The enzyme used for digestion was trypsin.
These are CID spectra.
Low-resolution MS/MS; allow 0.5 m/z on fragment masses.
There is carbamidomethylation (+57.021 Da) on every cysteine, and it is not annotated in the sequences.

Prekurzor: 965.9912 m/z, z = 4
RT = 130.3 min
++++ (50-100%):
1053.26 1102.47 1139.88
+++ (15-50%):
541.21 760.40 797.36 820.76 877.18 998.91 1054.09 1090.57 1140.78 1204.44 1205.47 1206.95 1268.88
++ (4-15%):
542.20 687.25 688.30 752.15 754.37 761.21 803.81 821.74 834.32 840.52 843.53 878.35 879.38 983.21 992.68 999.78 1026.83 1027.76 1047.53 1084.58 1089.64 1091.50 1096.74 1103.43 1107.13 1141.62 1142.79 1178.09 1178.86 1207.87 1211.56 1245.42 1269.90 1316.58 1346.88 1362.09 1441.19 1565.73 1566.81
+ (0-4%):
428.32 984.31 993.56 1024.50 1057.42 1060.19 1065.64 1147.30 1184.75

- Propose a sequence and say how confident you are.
  QDSNLFYLTGWEEPESVLIHRPGLTPETVMFVR
Estimated confidence: almost certain, 99%
Other candidates: none found

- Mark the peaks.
  b5-NH3 541.21
b5-NH3 iso1 542.20
b6-H2O 687.25
b6-NH3 688.30
y13^2 or y6 752.15
y20^3 760.40
y21-H2O^3 797.36
y14^2 820.76
y15^2 877.18
y17^2 983.21
b17^2 or y26^3 998.91
y18^2 1026.83
y27^3 1053.26
y20^2 or y29^3 1139.88
y21^2 1204.44
y31^3 1206.95
y22^2 1268.88
y12 1346.88
b13-H2O 1565.73
b13-H2O iso1 1566.81

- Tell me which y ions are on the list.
  y12, y14, y15, y17, y18, y20, y21, y22, y27 and y31.

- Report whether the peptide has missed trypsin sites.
  The peptide contains none.